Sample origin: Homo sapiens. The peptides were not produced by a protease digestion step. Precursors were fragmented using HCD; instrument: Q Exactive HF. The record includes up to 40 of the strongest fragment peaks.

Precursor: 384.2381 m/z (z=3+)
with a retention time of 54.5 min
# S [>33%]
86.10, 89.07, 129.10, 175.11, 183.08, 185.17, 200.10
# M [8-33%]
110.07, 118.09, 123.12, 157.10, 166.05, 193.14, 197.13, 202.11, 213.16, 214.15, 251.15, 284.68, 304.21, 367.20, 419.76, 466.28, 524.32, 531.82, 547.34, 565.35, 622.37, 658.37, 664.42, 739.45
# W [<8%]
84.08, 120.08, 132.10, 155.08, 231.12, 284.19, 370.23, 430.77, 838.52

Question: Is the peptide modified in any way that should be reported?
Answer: No.

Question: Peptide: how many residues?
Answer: It has 11 residues.

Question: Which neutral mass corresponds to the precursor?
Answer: Neutral mass = 3 × (m/z − 1.00728) = 1149.692 Da.

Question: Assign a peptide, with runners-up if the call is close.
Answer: AQIVSKHLVGV (prob. 0.99)

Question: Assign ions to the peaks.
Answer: immonium K-NH3 84.08 | immonium L/I 86.10 | immonium H 110.07 | y1 118.09 | y2-H2O 157.10 | y2 175.11 | b2-NH3 183.08 | internal IV-CO 185.17 | b2 200.10 | internal IV 213.16 | internal HL 251.15 | y7^2 370.23 | y8^2 419.76 | internal SKHL 466.28 | y5 524.32 | y10-NH3^2 531.82 | y7 739.45 | y8 838.52

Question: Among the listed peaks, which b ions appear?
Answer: b2.

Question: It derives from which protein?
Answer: Translation initiation factor eIF2B subunit gamma (EIF2B3, Q9NR50), residues 344 to 354.

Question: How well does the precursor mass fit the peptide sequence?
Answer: The theoretical value, m/z 384.2363, yields a relative error of +4.8 ppm.

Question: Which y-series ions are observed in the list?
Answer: y1, y2, y5, y7 and y8.